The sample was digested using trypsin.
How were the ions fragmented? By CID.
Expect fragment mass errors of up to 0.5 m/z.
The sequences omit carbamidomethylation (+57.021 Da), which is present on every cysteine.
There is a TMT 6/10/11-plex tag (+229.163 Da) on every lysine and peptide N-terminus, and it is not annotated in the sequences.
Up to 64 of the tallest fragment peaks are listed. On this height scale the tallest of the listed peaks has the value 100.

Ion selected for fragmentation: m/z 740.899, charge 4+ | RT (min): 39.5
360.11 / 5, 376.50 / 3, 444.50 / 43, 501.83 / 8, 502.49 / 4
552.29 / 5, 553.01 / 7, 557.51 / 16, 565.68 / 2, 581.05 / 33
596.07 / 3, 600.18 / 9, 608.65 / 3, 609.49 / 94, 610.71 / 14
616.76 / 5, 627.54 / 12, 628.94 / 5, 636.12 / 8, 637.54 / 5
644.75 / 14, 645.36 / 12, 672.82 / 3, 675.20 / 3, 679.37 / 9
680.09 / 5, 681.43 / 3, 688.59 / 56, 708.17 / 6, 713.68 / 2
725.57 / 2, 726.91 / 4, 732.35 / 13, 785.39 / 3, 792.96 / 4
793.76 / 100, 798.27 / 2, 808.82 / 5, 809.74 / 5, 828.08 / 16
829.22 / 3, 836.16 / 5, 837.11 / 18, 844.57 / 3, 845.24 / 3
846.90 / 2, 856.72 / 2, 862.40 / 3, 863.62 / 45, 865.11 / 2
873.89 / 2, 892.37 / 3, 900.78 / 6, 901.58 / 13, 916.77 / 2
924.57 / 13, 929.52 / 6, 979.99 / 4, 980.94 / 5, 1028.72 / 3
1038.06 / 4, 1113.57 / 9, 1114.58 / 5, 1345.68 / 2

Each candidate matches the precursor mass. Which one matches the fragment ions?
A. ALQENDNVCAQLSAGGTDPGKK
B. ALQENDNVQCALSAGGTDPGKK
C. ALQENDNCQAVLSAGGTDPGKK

Result: A, ALQENDNVCAQLSAGGTDPGKK. Compare the matched b and y ions: 16 for A, 14 for B and 12 for C.

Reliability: very high
Fragment annotation: 793.76 b12^2 | 609.49 y8^2 | 688.59 y10^2 | 863.62 b14-18^2 | 444.50 y4^2 | 581.05 y7^2 | 837.11 b13^2 | 828.08 b13-18^2 | 557.51 b8^2 or y13-18^3 | 644.75 y9^2 | 924.57 y14^2 | 1113.57 b8 | 501.83 y5^2 | 929.52 b16^2 | 979.99 b17^2 | 785.39 b5 | 844.57 y13^2